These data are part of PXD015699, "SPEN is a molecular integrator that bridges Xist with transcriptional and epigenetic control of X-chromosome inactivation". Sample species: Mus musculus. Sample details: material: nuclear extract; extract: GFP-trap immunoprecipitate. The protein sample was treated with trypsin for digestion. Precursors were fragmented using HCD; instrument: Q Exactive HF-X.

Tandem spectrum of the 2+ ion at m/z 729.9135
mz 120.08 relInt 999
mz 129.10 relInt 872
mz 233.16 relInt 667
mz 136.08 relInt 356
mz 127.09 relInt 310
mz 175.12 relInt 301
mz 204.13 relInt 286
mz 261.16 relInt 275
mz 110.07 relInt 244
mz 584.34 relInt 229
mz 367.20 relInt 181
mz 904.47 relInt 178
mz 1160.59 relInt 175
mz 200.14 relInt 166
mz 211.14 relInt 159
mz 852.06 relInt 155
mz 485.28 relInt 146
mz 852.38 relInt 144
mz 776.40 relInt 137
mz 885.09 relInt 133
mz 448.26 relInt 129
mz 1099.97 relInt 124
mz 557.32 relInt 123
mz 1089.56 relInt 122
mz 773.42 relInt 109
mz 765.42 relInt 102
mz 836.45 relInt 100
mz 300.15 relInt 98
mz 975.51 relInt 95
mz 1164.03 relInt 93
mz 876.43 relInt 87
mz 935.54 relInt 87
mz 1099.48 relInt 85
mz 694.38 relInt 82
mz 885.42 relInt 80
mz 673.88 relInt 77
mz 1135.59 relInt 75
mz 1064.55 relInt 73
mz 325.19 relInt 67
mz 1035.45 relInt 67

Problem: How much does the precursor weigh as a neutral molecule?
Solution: Neutral mass: 1457.812 Da; formula: (m/z − 1.00728) × 2.

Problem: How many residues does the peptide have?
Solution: 13 residues.

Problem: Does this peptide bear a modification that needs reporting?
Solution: No modifications to list.

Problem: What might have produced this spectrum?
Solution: LPLAEVAAHPWVR
Certainty: very strong

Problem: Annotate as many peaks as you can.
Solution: {"imm. H": 110.07, "y1": 175.12, "b2": 211.14, "y4": 557.32, "y5": 694.38, "y6": 765.42, "y7": 836.45, "y9": 1064.55, "y10": 1135.59}